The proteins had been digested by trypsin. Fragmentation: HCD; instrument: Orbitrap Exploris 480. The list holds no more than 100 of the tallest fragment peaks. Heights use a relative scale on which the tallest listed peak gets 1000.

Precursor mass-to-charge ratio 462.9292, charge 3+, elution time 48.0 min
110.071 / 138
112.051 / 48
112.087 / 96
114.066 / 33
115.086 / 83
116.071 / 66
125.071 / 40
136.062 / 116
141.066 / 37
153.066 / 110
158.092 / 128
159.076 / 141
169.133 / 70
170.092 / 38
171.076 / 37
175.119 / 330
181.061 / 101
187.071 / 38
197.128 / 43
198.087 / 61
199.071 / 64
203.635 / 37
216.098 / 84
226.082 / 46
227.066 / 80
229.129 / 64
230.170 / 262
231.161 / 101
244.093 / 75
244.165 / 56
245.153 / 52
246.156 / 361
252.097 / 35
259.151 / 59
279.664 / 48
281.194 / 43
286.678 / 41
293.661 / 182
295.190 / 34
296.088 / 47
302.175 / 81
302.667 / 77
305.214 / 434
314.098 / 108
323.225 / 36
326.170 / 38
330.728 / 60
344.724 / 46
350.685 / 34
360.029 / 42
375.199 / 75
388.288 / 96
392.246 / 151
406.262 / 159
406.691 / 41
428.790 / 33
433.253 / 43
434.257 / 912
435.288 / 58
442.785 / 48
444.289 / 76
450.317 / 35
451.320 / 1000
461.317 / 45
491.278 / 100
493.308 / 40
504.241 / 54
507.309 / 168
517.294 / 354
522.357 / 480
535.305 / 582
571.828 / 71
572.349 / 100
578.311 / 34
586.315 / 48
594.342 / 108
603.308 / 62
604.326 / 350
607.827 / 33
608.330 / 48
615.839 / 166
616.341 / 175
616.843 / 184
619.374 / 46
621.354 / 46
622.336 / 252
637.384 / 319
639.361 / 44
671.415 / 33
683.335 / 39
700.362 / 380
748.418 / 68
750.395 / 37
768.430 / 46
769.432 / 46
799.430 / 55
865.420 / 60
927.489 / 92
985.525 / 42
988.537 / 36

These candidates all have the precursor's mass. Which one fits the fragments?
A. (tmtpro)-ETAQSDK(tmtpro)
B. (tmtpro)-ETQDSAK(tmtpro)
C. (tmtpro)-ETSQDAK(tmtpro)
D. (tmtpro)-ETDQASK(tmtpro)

Selected: C, (tmtpro)-ETSQDAK(tmtpro). Ion matches (b and y): 3 for A, 5 for B, 8 for C and 3 for D.

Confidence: secure, 98%
Assignments: int DA-CO at 159.076, int DA at 187.071, int SQ-H2O at 198.087, int SQ at 216.098, int QD at 244.093, tag ion at 305.214, a1 at 406.262, b1 at 434.257, y1 at 451.320, a2 at 507.309, b2-H2O at 517.294, y2 at 522.357, b2 at 535.305, a3 at 594.342, b3-H2O at 604.326, y3-H2O at 619.374, b3 at 622.336, y3 at 637.384, y4-NH3 at 748.418, b4 at 750.395, b5 at 865.420
Probably co-isolated: (tmtpro)-RQVPVEEAR, 3+, precursor 463.27. Ions: y1 at 175.119, y2 at 246.156, y3 at 375.199, y4 at 504.241, y5 at 603.308, y6 at 700.362, y7 at 799.430, y8 at 927.489